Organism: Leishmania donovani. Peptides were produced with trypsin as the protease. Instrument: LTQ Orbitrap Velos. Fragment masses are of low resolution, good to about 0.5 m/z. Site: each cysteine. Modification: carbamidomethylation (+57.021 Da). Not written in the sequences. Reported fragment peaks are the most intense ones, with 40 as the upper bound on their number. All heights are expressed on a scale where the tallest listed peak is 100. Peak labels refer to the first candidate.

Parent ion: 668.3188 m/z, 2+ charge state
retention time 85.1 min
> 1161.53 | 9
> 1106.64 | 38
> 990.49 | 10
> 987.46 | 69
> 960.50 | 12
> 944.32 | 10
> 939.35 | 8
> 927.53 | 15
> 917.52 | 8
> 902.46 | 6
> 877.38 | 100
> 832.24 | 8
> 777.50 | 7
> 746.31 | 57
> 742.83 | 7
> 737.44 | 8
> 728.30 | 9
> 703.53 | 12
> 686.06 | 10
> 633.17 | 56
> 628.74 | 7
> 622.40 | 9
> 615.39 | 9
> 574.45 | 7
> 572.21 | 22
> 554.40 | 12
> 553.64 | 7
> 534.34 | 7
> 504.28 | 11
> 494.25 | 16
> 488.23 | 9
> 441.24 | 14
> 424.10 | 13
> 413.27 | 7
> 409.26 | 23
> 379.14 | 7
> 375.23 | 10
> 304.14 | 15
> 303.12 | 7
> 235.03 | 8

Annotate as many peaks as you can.
304.14: y2
375.23: y3
441.24: b5-18
504.28: y4
572.21: b6-18
633.17: y5
728.30: y6-18
746.31: y6
877.38: y7
944.32: b9-17
990.49: y8
1161.53: b11

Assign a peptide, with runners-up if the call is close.
1. GSNSLMLEEAER, probability 0.99